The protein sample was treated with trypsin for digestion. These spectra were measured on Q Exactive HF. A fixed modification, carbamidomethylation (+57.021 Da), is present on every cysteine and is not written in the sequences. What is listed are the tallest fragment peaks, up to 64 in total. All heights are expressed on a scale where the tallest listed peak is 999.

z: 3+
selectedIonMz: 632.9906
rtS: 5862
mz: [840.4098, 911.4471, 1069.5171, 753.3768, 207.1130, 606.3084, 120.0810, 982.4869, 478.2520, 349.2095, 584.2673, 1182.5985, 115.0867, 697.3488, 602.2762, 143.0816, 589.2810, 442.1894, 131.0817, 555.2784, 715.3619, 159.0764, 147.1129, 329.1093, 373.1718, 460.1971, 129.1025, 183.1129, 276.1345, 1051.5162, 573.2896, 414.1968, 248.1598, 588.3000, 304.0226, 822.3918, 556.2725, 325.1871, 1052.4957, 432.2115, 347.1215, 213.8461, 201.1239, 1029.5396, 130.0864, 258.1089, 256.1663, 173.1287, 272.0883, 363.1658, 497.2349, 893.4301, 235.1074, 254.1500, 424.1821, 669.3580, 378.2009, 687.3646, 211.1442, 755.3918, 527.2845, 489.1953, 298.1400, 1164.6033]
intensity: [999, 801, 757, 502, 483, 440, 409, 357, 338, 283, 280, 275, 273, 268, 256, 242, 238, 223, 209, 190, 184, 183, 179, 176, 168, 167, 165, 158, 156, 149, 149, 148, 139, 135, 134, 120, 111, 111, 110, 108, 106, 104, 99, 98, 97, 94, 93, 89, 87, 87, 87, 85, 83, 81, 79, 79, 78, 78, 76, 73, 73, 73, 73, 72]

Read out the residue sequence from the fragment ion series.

Precursor m/z 632.9906, charge 3+, neutral mass 1895.950 Da.

From a start of water plus a proton (19.018), the y ions read from the C-terminal end:
y1 147.1129: +128.0951 = K
y2 248.1598: +101.0469 = T
y3 349.2095: +101.0497 = T
y4 478.2520: +129.0425 = E
y5 606.3084: +128.0564 = Q
y6 753.3768: +147.0684 = F
y7 840.4098: +87.0330 = S
y8 911.4471: +71.0373 = A
y9 982.4869: +71.0398 = A
y10 1069.5171: +87.0302 = S
y11 1182.5985: +113.0814 = L/I
Whole peptide (MH+) minus the last y ion: 714.36 = residues not identified by this step

b ions: N-terminus first, starting mass one proton (1.007):
b2 143.0816: +142.0743 = possibly A + A
b3 256.1663: +113.0847 = L/I
b ion 602.2762: +346.1099 = a gap that may be C(+57.02) + W (this step gives no order)
b ion 715.3619: +113.0857 = L/I

Together the steps give <142.0743>L<346.1099>LLSAASFQETTK, with each open stretch written as its mass. L = Leu or Ile.

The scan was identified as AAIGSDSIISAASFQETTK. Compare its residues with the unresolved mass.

142.0743 = AA (calculated 142.074)
346.1099 = GSDS (calculated 346.112)
Calculated mass 1895.948 Da; observed 1895.950 Da.

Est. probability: 0.99
Peaks accounted for:
840.41 y(7)
911.45 y(8)
1069.52 y(10)
753.38 y(6)
207.11 int(SF-CO)
606.31 y(5)
120.08 immonium F
982.49 y(9)
478.25 y(4)
349.21 y(3)
584.27 b(7)-H2O
1182.60 y(11)
115.09 a(2)
697.35 b(8)-H2O
602.28 b(7)
143.08 b(2)
589.28 y(5)-NH3
131.08 int(SA-CO)
715.36 b(8)
159.08 int(SA)
147.11 y(1)
373.17 int(IGSD)
129.10 y(1)-H2O
183.11 int(SI-H2O)
276.13 int(FQ)
1051.52 y(10)-H2O
248.16 y(2)
588.30 y(5)-H2O
822.39 y(7)-H2O
1052.50 y(10)-NH3
347.12 int(GSDS)
201.12 int(SI)
130.09 y(1)-NH3
258.11 int(QE)
256.17 b(3)
173.13 int(SI-CO)
363.17 int(SFQ)
497.23 b(6)-H2O
893.43 y(8)-H2O
235.11 int(SF)
687.36 a(8)